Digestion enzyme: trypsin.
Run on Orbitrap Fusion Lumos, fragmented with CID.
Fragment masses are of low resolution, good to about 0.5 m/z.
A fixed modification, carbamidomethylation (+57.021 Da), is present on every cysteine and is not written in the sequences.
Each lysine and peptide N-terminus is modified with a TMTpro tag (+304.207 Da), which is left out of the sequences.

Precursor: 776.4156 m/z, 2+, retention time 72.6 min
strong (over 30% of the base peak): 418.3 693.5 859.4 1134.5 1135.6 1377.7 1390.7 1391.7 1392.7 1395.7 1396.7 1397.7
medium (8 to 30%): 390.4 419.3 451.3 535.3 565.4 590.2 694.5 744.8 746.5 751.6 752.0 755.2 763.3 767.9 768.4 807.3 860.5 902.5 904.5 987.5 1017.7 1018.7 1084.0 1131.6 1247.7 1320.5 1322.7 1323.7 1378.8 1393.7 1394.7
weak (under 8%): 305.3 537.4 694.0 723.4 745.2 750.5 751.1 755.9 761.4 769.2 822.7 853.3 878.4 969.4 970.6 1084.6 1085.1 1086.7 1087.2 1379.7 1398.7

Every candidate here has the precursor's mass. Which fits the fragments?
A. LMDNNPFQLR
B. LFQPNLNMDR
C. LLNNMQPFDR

Option B. Looking at matched b and y ions, we get 3 for A, 11 for B and 4 for C.

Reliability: secure
Annotation: 535.3 y4, 859.4 y7, 987.5 y8, 1134.5 y9, 418.3 b1, 565.4 b2, 693.5 b3, 904.5 b5, 1017.7 b6, 1131.6 b7, 1377.7 b9, 969.4 y8-H2O, 390.4 a1, 537.4 a2, 419.3 b1 iso1, 860.5 y7 iso1, 1018.7 b6 iso1, 1135.6 y9 iso1, 1378.8 b9 iso1